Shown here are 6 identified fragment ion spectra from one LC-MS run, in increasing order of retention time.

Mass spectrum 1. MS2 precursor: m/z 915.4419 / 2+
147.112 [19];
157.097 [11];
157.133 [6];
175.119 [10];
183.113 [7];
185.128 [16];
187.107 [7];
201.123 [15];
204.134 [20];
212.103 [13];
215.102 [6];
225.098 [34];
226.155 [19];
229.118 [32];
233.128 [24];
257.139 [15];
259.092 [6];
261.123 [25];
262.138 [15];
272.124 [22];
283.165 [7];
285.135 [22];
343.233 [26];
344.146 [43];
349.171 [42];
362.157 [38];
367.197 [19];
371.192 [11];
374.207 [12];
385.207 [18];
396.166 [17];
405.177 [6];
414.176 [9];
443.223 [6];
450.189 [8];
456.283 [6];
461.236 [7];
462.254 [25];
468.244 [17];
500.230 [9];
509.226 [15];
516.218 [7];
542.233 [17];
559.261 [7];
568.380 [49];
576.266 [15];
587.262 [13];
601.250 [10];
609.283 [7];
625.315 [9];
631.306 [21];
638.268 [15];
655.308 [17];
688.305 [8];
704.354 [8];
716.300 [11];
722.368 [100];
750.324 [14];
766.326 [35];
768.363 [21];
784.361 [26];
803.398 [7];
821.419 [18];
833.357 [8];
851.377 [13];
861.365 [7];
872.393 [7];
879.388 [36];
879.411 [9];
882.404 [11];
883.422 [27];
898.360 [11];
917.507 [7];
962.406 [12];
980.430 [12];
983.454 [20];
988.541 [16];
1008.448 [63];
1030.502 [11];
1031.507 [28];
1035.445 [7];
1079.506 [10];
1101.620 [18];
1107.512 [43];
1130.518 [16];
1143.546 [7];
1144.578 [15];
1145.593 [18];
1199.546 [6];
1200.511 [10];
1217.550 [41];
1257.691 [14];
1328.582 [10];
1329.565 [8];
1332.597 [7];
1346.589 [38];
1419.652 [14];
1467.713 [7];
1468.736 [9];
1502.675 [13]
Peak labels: 147.112: y1 | 262.138: y2 | 349.171: y3 | 462.254: y4 | 625.315: y5 | 722.368: y6 | 1467.713: y12 | 225.098: b2 | 362.157: b3 | 509.226: b4 | 638.268: b5 | 766.326: b6 | 879.411: b7 | 1008.448: b8 | 1107.512: b9 | 704.354: y6-H2O | 344.146: b3-H2O | 371.192: int. EQL | 374.207: int. PYL | 396.166: int. HFE-H2O | 405.177: int. FEQ | 414.176: int. HFE | 461.236: int. PYLS | 500.230: int. EQLE | 542.233: int. HFEQ | 576.266: int. PYLSD
Possible sequences: {"SHHFEQLEVPYLSDK via the M+1 peak": "probable, 90%"}
Mods: none; Intensity explained: 36%; Order not fixed by the main ion series: S1-H2

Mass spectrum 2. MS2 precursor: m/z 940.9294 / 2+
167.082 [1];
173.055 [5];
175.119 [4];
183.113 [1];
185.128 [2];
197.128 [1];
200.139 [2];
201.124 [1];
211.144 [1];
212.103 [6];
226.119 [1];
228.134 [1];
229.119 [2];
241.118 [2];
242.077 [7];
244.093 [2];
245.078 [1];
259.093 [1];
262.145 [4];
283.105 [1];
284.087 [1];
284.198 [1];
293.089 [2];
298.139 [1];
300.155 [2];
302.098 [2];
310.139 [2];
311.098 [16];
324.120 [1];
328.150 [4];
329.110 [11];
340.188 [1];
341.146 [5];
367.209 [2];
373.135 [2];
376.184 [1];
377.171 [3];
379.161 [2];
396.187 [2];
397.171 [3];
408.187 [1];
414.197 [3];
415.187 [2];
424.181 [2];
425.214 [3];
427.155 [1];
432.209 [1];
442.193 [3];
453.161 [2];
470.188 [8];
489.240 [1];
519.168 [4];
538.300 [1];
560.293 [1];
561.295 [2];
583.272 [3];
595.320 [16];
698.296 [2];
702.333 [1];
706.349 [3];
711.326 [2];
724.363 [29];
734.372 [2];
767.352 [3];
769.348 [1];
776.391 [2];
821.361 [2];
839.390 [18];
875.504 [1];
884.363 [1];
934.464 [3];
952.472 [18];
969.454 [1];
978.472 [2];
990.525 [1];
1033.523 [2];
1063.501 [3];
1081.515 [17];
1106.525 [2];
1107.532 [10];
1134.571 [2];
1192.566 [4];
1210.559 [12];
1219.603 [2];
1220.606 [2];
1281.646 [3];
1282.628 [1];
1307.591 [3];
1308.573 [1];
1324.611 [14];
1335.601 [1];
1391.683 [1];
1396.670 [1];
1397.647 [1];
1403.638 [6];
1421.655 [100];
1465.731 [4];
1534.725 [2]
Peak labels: 175.119: y1 | 425.214: y3 | 538.300: y4 | 595.320: y5 | 724.363: y6 | 839.390: y7 | 952.472: y8 | 1081.515: y9 | 1210.559: y10 | 1324.611: y11 | 1421.655: y12 | 711.326: y12^2 | 1534.725: y13 | 173.055: b2 | 408.187: y3-NH3 | 706.349: y6-H2O | 934.464: y8-H2O | 1063.501: y9-H2O | 1403.638: y12-H2O | 242.077: b3-H2O | 329.110: b4-H2O | 442.193: b5-H2O | 183.113: int. SL-H2O | 201.124: int. SL | 211.144: int. LP | 212.103: int. PN | 229.119: int. ID | 244.093: int. NE | 245.078: int. DE | 259.093: int. EE | 284.087: int. DEG-H2O | 300.155: int. EGL | 302.098: int. DEG | 341.146: int. PNE | 373.135: int. NEE | 470.188: int. PNEE | 583.272: int. PNEEI | 698.296: int. PNEEID
Possible sequences: {"N[Deamidated]GSSLPNEEIDEGLYSR": "probable, 90%"}
Mods: deamidation on N1; Precursor error: +0.4 ppm; Intensity explained: 70%; Order not fixed by the main ion series: N1-G2, Y15-S16

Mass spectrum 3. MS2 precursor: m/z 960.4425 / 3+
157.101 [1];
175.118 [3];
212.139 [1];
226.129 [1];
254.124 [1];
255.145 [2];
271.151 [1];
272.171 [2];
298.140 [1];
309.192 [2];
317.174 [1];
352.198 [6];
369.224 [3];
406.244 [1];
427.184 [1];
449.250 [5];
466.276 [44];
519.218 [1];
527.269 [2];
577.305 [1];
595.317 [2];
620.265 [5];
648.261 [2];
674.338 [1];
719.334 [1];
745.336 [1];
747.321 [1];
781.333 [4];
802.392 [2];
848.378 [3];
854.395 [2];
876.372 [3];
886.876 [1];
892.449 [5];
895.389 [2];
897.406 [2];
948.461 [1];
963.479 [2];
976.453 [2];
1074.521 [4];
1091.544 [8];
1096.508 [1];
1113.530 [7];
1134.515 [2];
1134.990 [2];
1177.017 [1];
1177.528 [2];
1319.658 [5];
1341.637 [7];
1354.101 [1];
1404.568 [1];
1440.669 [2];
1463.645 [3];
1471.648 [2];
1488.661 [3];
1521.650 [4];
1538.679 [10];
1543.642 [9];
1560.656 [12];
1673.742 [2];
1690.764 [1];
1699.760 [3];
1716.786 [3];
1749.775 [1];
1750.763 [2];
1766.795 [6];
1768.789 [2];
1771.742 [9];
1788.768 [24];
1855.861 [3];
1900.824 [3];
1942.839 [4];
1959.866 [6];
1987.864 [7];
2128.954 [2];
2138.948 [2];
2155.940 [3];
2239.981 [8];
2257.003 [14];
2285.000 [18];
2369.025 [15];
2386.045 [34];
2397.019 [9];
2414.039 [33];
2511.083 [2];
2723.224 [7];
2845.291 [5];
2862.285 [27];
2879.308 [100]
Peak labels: 175.118: y1 | 272.171: y2 | 369.224: y3 | 466.276: y4 | 595.317: y5 | 892.449: y8 | 963.479: y9 | 1091.544: y10 | 1319.658: y12 | 1177.017: y21^2 | 2723.224: y24 | 271.151: b2 | 527.269: b4 | 674.338: b5 | 802.392: b6 | 976.453: b8 | 1560.656: b13 | 1673.742: b14 | 1788.768: b15 | 1987.864: b17 | 2155.940: b19 | 2285.000: b20 | 2414.039: b21 | 2511.083: b22 | 255.145: y2-NH3 | 352.198: y3-NH3 | 449.250: y4-NH3 | 577.305: y5-H2O | 1074.521: y10-NH3 | 1699.760: y16-H2O | 254.124: b2-NH3 | 1543.642: b13-NH3 | 1771.742: b15-NH3 | 2138.948: b19-NH3 | 2397.019: b21-NH3 | 948.461: a8 | 1959.866: a17 | 2257.003: a20 | 2386.045: a21 | 2879.308: precursor | 298.140: int. PAE | 427.184: int. PAEE | 1177.528: y21^2 isotope
Possible sequences: {"RNQQFQSSWGFGDLDQAPAEEPPPR plus a sodium ion in place of a proton (+21.982 Da), site not determined": "probable, 90%"}

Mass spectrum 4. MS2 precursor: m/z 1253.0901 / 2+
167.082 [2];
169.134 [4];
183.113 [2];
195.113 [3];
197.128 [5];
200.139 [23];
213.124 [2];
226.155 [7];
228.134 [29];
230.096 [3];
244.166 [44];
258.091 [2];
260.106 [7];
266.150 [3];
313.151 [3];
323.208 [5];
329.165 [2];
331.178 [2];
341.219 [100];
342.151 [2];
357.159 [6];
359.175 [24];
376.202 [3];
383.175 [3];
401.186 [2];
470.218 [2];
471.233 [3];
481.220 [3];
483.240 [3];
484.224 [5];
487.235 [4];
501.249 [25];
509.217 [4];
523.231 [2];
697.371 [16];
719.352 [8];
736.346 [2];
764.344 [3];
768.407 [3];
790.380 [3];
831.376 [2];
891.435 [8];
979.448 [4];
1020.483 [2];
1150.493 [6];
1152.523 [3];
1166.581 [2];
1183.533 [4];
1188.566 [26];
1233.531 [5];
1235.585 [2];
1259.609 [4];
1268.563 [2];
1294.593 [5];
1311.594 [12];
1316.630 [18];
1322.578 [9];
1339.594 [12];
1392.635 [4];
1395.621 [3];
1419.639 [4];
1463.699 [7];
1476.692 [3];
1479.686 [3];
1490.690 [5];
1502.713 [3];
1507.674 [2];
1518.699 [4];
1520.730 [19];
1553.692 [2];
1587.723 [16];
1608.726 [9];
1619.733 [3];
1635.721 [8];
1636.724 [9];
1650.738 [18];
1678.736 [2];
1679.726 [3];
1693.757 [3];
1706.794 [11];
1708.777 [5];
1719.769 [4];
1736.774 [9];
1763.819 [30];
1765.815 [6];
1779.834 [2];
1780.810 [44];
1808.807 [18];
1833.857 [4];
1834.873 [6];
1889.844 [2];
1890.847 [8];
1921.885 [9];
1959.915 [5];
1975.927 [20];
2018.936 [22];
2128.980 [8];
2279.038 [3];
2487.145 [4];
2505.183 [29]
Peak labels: 244.166: y2 | 341.219: y3 | 501.249: y4 | 697.371: y6 | 768.407: y7 | 1020.483: y9 | 1188.566: y11 | 1259.609: y12 | 1316.630: y13 | 1463.699: y14 | 1520.730: y15 | 1706.794: y16 | 1763.819: y17 | 1834.873: y18 | 1921.885: y19 | 2018.936: y20 | 228.134: b2 | 359.175: b3 | 487.235: b4 | 1636.724: b16 | 1808.807: b18 | 226.155: y2-H2O | 323.208: y3-H2O | 483.240: y4-H2O | 484.224: y4-NH3 | 1502.713: y15-H2O | 2128.980: y21-H2O | 342.151: b3-NH3 | 1719.769: b17-H2O | 200.139: a2 | 331.178: a3 | 1608.726: a16 | 1780.810: a18 | 2505.183: precursor | 169.134: int. PV-CO | 195.113: int. PP | 197.128: int. PV | 230.096: int. C[Carbamidomethyl]P-CO | 258.091: int. C[Carbamidomethyl]P | 260.106: int. MQ | 313.151: int. QPS | 357.159: int. MQP
Possible sequences: {"NLMQPSAGWGFGAPAETAPVC[Carbamidomethyl]PPK + a sodium ion in place of a proton (+21.982 Da) (site open)": "probable, 90%"}

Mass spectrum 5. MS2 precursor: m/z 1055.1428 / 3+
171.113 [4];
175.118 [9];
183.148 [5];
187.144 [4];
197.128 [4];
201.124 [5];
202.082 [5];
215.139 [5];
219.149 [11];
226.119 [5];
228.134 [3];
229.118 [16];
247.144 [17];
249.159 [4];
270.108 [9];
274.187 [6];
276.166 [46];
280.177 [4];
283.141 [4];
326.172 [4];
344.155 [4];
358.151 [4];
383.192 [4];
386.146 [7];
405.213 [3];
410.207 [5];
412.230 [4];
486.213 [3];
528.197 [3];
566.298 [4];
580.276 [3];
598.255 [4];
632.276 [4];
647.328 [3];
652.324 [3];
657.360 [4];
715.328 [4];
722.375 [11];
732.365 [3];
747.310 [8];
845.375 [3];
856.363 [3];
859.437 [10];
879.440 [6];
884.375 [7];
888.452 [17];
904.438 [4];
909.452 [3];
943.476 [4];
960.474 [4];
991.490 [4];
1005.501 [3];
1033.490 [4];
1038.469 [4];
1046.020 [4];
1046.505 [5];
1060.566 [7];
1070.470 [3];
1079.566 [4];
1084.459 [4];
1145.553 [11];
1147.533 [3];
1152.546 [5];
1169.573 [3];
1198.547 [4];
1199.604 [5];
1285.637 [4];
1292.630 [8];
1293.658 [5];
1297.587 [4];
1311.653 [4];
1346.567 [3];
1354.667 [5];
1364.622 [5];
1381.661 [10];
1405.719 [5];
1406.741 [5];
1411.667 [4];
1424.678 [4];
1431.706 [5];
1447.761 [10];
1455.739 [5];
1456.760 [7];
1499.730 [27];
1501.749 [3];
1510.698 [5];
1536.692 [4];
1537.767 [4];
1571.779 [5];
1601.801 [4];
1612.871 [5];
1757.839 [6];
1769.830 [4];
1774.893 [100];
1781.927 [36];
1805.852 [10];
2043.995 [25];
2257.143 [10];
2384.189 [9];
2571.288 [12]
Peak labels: 175.118: y1 | 274.187: y2 | 566.298: y4 | 722.375: y6 | 859.437: y7 | 960.474: y8 | 1145.553: y10 | 1292.630: y11 | 1805.852: y16 | 247.144: b2 | 410.207: b3 | 943.476: y8-NH3 | 219.149: a2
Possible sequences: {"VFYLN[Deamidated]GGGAEDSM[Oxidation]PGDIMFGQTHGVYEVR": "probable, 90%"}
Mods: deamidation on N5 and oxidation on M13; Precursor error: +0.1 ppm; Intensity explained: 15%; Order not fixed by the main ion series: V1-F2, L4-M13, P14-M18, G20-Q21, G24-V25, Y26-E27

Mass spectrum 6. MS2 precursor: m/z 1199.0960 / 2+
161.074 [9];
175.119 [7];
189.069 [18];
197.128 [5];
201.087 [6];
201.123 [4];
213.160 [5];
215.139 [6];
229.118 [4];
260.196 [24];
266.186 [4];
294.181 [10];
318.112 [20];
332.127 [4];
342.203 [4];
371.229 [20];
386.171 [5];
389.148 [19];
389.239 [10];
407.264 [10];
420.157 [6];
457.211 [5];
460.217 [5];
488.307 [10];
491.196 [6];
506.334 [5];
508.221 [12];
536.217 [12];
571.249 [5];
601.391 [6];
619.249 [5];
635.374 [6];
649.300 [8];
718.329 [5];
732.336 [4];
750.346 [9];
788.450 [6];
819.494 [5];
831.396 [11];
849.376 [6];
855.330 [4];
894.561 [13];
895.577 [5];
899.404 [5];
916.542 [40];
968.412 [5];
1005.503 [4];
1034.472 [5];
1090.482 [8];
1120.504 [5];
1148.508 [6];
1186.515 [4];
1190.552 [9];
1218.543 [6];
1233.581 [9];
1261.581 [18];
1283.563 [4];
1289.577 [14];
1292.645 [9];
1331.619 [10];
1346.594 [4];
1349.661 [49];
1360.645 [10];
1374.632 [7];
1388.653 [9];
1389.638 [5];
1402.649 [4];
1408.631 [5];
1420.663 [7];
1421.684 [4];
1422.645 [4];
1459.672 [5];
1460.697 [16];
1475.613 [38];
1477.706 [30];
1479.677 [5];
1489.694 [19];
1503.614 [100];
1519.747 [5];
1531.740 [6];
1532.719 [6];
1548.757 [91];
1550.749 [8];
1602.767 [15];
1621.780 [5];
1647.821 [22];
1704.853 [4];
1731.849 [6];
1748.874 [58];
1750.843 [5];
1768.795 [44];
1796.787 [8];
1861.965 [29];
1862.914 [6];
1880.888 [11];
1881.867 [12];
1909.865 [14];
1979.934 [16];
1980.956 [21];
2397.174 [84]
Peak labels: 260.196: y2 | 389.239: y3 | 488.307: y4 | 601.391: y5 | 894.561: y8 | 1292.645: y11 | 1349.661: y12 | 1548.757: y14 | 1647.821: y15 | 1748.874: y16 | 1861.965: y17 | 189.069: b2 | 318.112: b3 | 389.148: b4 | 536.217: b5 | 649.300: b6 | 750.346: b7 | 1503.614: b14 | 1796.787: b17 | 1909.865: b18 | 371.229: y3-H2O | 1460.697: y13-NH3 | 1531.740: y14-NH3 | 1731.849: y16-NH3 | 732.336: b7-H2O | 831.396: b8-H2O | 161.074: a2 | 508.221: a5 | 1475.613: a14 | 1768.795: a17 | 1881.867: a18 | 2397.174: precursor | 197.128: int. PV | 201.087: int. EA | 201.123: int. TV | 213.160: int. VL | 215.139: int. LT | 229.118: int. VE | 294.181: int. PPV | 332.127: int. MEA | 342.203: int. LVE | 407.264: int. PPVL | 506.334: int. PPVLV | 635.374: int. PPVLVE
Possible sequences: {"GMEAFLTVAQGSC[Carbamidomethyl]EPPVLVELK plus a sodium ion in place of a proton (+21.982 Da), site not determined": "probable, 90%"}

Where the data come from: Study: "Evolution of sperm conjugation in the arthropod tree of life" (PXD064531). The sample: organism: Cuerna striata; material: spermatostyles (pooled from several males); extract: SDS-PAGE gel slice, in-gel tryptic digest; fraction: gel slice 2. Digestion enzyme: trypsin. MS/MS acquired on Orbitrap Fusion Lumos.